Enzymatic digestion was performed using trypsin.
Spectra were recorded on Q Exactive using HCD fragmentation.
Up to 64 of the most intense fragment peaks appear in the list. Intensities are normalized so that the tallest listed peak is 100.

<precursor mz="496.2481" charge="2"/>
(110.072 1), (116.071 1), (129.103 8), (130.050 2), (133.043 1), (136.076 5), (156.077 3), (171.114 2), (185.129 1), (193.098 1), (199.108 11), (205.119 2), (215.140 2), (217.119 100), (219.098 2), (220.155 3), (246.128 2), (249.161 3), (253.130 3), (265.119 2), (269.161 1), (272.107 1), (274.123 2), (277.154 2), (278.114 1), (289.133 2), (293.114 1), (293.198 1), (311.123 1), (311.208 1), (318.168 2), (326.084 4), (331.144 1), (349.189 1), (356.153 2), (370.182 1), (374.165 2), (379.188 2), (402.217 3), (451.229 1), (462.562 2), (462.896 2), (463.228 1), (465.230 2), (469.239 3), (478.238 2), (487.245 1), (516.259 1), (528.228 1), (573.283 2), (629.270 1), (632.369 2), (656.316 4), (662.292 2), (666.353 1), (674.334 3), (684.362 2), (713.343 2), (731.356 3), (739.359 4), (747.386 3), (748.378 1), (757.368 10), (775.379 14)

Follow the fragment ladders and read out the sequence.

A precursor at m/z 496.2481 with charge 2+ means a neutral mass of 990.482 Da.

b ions, from the N-terminus, starting at a proton (1.007):
b2 289.133: +288.126 = a gap that could be C(+57.02) + K
b3 402.217: +113.084 = L/I
b ion 516.259: +114.042 = possibly N, or G + G
b ion 573.283: +57.024 = G
b ion 674.334: +101.051 = T
b ion 775.379: +101.045 = T
Last b -> MH+ - H2O (whole peptide): 198.10 = a gap that could be P + T

Sequence with mass gaps: [288.126 Da]L[114.042 Da]GTT[198.10 Da]. Leu and Ile weigh the same, so both are written L.

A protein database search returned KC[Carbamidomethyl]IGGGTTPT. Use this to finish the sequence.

288.126 Da is KC[Carbamidomethyl], whose residues add up to 288.126.
114.042 Da is GG, whose residues add up to 114.043.
198.10 Da is PT, whose residues add up to 198.100.
Its calculated mass is 990.480 Da, and the precursor gives 990.482.

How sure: 99%
Peak identities: Imm-C(cam) = 133.043; internal IG = 171.114; y2-H2O = 199.108; y2 = 217.119; internal C[Carbamidomethyl]I-CO = 246.128; b2-NH3 = 272.107; internal C[Carbamidomethyl]I = 274.123; b2 = 289.133; y3 = 318.168; internal C[Carbamidomethyl]IG = 331.144; b8-H2O^2 = 379.188; b3 = 402.217; p-H2O^2 = 487.245; b5 = 516.259; b6 = 573.283; b7-H2O = 656.316; b7 = 674.334; a8 = 747.386; b8-H2O = 757.368; b8 = 775.379